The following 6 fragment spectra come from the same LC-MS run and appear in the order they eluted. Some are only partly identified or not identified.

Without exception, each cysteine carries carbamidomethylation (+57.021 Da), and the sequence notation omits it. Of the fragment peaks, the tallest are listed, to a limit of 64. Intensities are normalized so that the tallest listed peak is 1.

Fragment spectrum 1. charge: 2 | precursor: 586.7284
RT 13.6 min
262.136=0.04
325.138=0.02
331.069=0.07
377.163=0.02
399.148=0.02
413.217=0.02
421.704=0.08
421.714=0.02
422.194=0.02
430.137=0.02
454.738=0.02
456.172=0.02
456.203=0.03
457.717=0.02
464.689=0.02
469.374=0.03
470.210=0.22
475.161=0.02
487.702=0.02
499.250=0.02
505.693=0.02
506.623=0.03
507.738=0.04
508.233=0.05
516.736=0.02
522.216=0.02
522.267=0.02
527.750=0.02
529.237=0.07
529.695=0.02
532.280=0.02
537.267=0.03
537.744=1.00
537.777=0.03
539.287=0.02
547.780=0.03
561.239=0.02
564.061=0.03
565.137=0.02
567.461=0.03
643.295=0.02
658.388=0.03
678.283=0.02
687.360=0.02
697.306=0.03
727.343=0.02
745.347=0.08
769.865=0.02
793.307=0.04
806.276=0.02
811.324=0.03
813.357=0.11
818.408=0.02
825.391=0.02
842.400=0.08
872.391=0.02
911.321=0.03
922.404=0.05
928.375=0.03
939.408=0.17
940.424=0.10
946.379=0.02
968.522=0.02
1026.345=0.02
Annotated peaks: [(537.74, "precursor-H3PO4++"), (813.36, "b7-H3PO4+"), (842.40, "y7+"), (745.35, "y6+"), (421.70, "y7++"), (331.07, "b2+"), (262.14, "y2+"), (928.38, "b8-H3PO4+"), (911.32, "b7+"), (727.34, "y6-H2O+"), (377.16, "y3+"), (456.17, "b7++"), (1026.35, "b8+"), (475.16, "y4-NH3+"), (464.69, "b8-H3PO4++")]
Possible identities:
1. YS(ph)PPRDDDK, probability 0.95
Protein's organism: Homo sapiens
Order not fixed by the main ion series: Y1-S2, P4-D6

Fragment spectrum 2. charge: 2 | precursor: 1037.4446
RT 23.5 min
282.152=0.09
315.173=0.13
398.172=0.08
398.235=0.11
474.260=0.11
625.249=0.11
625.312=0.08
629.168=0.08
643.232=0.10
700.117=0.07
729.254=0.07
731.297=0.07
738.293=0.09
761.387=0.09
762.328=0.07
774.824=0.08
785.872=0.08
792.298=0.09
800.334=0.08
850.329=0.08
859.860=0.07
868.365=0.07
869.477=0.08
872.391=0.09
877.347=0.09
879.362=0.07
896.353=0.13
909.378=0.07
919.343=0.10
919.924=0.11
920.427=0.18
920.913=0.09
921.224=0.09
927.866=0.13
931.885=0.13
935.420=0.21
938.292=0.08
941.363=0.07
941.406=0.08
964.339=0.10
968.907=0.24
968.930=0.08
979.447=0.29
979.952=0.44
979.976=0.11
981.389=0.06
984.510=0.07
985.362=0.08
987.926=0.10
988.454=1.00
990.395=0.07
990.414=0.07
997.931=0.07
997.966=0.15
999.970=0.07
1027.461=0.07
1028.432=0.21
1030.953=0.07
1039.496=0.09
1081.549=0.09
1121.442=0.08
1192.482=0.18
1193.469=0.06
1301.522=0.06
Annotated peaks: [(988.45, "precursor-H3PO4++"), (968.91, "y22++"), (935.42, "y11-H2O+"), (1028.43, "precursor-H2O++"), (1192.48, "b13+"), (920.43, "y22-H3PO4++ isotope"), (625.25, "b14++"), (919.92, "y22-H3PO4++"), (1081.55, "y13-H3PO4+"), (877.35, "b10-H2O+"), (785.87, "y18-H3PO4++"), (1121.44, "b12+"), (984.51, "y12-H3PO4+")]
Possible identities:
1. HPGGGESDASPEAGS(ph)GGGGVALK, probability 0.90
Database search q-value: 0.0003
Protein's organism: Homo sapiens
Order not fixed by the main ion series: P2-E12, S15-K23

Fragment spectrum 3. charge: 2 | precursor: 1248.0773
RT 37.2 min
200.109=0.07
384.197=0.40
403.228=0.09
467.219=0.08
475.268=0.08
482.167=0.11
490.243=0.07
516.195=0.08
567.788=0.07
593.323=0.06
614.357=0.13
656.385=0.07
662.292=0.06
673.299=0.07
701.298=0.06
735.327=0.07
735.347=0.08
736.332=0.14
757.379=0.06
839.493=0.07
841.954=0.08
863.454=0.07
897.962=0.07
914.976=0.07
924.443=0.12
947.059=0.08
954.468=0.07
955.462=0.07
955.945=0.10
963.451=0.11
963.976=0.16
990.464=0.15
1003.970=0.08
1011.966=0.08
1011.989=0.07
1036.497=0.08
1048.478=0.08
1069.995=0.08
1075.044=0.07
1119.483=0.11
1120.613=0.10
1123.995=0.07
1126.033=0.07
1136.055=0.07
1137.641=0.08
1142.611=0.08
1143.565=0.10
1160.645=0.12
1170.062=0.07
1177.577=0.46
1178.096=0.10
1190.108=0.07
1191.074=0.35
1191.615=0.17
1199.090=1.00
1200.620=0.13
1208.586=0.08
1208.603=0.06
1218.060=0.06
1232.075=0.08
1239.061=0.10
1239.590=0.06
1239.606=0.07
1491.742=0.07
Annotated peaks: [(1199.09, "precursor-H3PO4++"), (384.20, "b4-H3PO4+"), (990.46, "y9+"), (482.17, "b4+"), (1239.06, "precursor-H2O++"), (1011.99, "b20-H3PO4++"), (1126.03, "b22-H3PO4++"), (735.33, "b6+"), (954.47, "b19-H3PO4++"), (490.24, "y4+"), (662.29, "y6+"), (757.38, "y7-H2O+")]
Possible identities:
1. RGTS(ph)PRPPEGGLGYSQLGDDDLK, probability 0.85
Order not fixed by the main ion series: R1-S4, P5-R6, P7-Y14, S15-L17, G18-D19, D20-K23

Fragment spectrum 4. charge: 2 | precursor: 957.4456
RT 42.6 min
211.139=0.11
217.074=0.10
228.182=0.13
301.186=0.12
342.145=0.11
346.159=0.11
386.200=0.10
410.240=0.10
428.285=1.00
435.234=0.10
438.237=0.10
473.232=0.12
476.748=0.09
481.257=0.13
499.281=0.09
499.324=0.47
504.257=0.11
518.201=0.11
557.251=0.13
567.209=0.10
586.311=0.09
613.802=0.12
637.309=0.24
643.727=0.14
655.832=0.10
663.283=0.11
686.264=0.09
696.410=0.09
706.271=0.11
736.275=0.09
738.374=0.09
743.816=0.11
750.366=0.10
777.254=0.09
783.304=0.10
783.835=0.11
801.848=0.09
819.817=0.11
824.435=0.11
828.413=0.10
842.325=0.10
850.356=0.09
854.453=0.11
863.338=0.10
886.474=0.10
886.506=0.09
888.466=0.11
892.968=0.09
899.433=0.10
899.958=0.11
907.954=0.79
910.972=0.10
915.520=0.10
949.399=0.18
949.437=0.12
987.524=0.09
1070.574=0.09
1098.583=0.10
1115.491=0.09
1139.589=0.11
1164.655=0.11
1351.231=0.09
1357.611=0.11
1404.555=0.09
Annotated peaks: [(428.29, "y4+"), (499.32, "y5+"), (743.82, "y13++"), (435.23, "y8-NH3++"), (386.20, "internal-ISNA"), (410.24, "b4-H2O+"), (886.47, "y8+"), (586.31, "b6+"), (499.28, "b5+"), (1070.57, "y10-H3PO4+"), (987.52, "y9+")]
Possible identities:
1. IISNASCT(ph)TNCLAPLAK, probability 0.65
2. IISNAS(ph)CTTNCLAPLAK, probability 0.25
3. IISNASCTT(ph)NCLAPLAK, probability 0.05
Positional isomers that this scan does not fully resolve.
Protein's organism: Homo sapiens

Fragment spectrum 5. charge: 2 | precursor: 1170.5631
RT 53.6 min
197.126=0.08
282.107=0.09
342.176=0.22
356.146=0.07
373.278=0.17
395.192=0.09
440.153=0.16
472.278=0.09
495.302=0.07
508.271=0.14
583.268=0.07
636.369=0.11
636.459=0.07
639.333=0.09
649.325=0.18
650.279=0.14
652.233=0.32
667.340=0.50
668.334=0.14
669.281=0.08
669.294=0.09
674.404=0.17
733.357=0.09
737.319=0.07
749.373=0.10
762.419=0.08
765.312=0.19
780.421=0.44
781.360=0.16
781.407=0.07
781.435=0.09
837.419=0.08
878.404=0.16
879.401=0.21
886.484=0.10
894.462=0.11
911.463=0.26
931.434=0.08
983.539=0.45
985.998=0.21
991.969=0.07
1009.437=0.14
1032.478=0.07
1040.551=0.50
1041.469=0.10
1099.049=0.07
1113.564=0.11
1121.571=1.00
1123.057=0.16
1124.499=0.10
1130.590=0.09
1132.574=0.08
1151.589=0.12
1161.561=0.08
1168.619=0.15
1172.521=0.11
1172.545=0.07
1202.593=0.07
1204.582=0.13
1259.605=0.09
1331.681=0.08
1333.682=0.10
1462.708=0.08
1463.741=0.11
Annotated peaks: [(1121.57, "precursor-H3PO4++"), (1040.55, "y10+"), (667.34, "b7-H3PO4+"), (983.54, "y9+"), (780.42, "b8-H3PO4+"), (652.23, "b6+"), (911.46, "b9-H3PO4+"), (342.18, "b4-H3PO4+"), (765.31, "b7+"), (674.40, "y6+"), (373.28, "y3+"), (878.40, "b8+"), (440.15, "b4+"), (1168.62, "y11+"), (1009.44, "b9+"), (1151.59, "y11-NH3+"), (886.48, "y8+"), (1259.61, "b12-H3PO4+"), (733.36, "internal-PDLLMY"), (1161.56, "precursor-H2O++"), (1331.68, "y12+"), (1462.71, "y13+"), (1202.59, "b11-H3PO4+"), (991.97, "b19-H3PO4++"), (737.32, "a7+")]
Possible identities:
1. GSKS(ph)PDLLMYQGPPDTAEIIK, probability 0.85
2. GS(ph)KSPDLLMYQGPPDTAEIIK, probability 0.15
Positional isomers that this scan does not fully resolve.
Protein's organism: Homo sapiens
Order not fixed by the main ion series: G1-S4, P5-D6, P14-D15, T16-E18, I19-K21

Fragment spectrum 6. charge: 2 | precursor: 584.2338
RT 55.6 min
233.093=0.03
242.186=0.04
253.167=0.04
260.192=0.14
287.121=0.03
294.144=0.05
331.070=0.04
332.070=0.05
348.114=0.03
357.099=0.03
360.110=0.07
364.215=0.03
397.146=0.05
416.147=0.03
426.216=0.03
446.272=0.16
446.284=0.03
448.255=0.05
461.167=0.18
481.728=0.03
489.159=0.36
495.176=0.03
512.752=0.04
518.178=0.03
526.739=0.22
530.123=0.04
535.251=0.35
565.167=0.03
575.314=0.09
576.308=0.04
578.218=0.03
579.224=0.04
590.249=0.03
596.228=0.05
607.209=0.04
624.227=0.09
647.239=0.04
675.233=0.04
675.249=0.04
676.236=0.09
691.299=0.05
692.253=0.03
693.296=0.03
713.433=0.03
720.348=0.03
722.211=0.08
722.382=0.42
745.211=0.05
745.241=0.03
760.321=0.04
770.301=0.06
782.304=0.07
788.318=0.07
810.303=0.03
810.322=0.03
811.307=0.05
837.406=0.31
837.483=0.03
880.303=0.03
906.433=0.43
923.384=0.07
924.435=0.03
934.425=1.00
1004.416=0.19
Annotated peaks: [(906.43, "y7-H3PO4+"), (722.38, "y5+"), (535.25, "precursor-H3PO4++"), (837.41, "y6+"), (1004.42, "y7+"), (446.27, "y3+"), (260.19, "y2+"), (624.23, "b5-H3PO4+"), (575.31, "y4+"), (722.21, "b5+"), (923.38, "b7-H3PO4+"), (331.07, "b2+"), (242.19, "y2-H2O+"), (578.22, "internal-DFEW"), (810.30, "b6-H3PO4+"), (233.09, "b2-H3PO4+"), (495.18, "b4-H3PO4+"), (348.11, "b3-H3PO4+")]
Possible identities:
1. YS(ph)DFEWLK, probability 0.99
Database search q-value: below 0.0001
Protein's organism: Homo sapiens
Order not fixed by the main ion series: L7-K8

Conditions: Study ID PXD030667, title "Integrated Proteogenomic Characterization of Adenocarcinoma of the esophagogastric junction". The material is from Homo sapiens. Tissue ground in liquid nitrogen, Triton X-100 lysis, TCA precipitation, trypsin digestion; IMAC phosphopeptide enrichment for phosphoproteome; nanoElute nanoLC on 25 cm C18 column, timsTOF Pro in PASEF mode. The digest was prepared with trypsin.